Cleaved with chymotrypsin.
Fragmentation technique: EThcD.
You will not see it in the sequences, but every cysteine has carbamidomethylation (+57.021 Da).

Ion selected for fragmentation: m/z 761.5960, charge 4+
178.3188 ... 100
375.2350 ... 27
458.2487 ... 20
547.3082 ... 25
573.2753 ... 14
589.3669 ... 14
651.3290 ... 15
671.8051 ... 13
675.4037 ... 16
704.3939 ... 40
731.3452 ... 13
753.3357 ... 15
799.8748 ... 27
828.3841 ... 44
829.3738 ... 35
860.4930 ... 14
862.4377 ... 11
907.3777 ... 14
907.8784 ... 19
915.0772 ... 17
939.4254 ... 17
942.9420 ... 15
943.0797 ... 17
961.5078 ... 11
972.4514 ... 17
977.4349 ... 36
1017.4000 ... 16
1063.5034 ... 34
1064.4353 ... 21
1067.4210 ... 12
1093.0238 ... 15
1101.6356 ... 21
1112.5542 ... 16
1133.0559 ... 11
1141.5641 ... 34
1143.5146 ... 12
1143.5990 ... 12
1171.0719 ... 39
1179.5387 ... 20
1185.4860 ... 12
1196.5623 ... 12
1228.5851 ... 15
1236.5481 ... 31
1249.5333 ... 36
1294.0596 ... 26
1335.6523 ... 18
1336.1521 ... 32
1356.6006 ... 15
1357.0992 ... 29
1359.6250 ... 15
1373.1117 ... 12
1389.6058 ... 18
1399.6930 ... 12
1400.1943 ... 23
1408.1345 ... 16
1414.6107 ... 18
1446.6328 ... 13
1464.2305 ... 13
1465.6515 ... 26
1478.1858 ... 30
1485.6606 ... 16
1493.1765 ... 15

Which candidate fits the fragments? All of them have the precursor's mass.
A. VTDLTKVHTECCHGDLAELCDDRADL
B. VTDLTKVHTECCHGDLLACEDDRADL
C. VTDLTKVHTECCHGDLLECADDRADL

C.

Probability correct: 0.99
Peak labels:
z4 458.25
c5 547.31
z5 573.28
c11(2+) 651.33
c6 675.40
c12(2+) 731.35
c13(2+) 799.87
c14(2+) 828.38
c23(3+) 915.08
z24(3+) 943.08
c18(2+) 1063.50
y9 1064.44
z18(2+) 1067.42
c19(2+) 1143.51
z20(2+) 1185.49
c21(2+) 1236.55
z21(2+) 1249.53
c22(2+) 1294.06
z23(2+) 1356.60
z23(2+)+i 1357.10
z12 1389.61
z13 1446.63